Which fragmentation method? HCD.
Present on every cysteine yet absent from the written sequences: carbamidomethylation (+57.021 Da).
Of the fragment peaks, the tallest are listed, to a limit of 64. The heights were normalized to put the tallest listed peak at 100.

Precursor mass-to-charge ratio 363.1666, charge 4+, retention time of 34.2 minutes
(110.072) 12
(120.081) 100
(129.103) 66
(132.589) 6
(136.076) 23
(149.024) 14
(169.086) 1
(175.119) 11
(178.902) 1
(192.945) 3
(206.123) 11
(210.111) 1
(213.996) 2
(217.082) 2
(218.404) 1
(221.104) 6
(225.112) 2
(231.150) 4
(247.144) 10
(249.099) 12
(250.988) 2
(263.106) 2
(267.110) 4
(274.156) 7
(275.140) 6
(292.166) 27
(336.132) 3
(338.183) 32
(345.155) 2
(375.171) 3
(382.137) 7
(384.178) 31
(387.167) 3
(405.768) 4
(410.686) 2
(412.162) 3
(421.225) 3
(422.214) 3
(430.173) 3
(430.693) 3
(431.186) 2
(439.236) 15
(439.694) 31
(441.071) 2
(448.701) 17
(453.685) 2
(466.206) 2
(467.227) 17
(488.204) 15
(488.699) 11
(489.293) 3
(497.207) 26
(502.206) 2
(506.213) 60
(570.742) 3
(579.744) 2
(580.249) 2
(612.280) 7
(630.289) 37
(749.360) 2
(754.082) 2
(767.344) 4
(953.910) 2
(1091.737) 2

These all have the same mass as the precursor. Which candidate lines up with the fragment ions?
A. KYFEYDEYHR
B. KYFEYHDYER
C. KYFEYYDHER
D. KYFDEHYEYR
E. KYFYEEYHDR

Selected: D, KYFDEHYEYR. Per candidate, the matched b and y ions number 6 for A, 6 for B, 5 for C, 12 for D and 6 for E.

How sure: very high
Fragment annotation: 110.072 immonium H; 120.081 immonium F; 136.076 immonium Y; 175.119 y1; 225.112 y3-H2O(2+); 249.099 int(EH-H2O); 263.106 int(FD); 267.110 int(EH); 274.156 b2-H2O; 275.140 b2-NH3; 292.166 b2; 338.183 y2; 375.171 y5-H2O(2+); 382.137 int(DEH); 384.178 y5(2+); 410.686 b6(2+); 412.162 int(EHY-H2O); 421.225 b3-H2O; 430.173 int(EHY); 439.236 b3; 439.694 y6-H2O(2+); 448.701 y6(2+); 467.227 y3; 497.207 y7-H2O(2+); 506.213 y7(2+); 570.742 y8-H2O(2+); 579.744 y8(2+); 580.249 y8(2+) iso1; 612.280 y4-H2O; 630.289 y4; 767.344 y5